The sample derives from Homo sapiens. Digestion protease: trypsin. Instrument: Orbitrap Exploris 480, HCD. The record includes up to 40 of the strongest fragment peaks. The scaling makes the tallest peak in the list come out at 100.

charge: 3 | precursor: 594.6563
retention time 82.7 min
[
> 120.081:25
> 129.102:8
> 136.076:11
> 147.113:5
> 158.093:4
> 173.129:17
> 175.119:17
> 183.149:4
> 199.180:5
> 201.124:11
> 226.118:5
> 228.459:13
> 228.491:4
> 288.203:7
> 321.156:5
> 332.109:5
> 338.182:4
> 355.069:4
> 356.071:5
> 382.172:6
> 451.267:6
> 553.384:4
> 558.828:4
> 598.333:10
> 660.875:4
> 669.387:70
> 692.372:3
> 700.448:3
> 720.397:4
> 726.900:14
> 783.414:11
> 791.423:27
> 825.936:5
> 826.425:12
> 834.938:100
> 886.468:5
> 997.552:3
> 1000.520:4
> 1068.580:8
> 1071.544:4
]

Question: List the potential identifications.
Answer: ISEDLRATLNAFLYR
Confidence in the match: 0.99

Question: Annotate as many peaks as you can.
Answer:
m/z 834.94: y14++
m/z 669.39: y11++
m/z 791.42: y13++
m/z 120.08: imm(F)
m/z 173.13: a2
m/z 175.12: y1
m/z 726.90: y12++
m/z 826.43: y14-NH3++
m/z 136.08: imm(Y)
m/z 201.12: b2
m/z 783.41: y6
m/z 598.33: y4
m/z 1068.58: y9
m/z 451.27: y3
m/z 886.47: b8
m/z 825.94: y14-H2O++
m/z 332.11: SED internal
m/z 321.16: y2-NH3
m/z 338.18: y2
m/z 660.88: y11-NH3++
m/z 158.09: y1-NH3
m/z 997.55: y8

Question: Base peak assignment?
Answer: At m/z 834.938 the ion is y14++, which denotes the last 14 residues (SEDLRATLNAFLYR), charge 2+.

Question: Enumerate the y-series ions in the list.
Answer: y1, y2, y3, y4, y6, y8, y9, y11, y12, y13 and y14.

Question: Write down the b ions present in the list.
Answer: b2 and b8.

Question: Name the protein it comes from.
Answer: ATPase family AAA domain-containing protein 3A (ATAD3A, Q9NVI7), residues 425 to 439 (not unique: other genes encoding it, 1).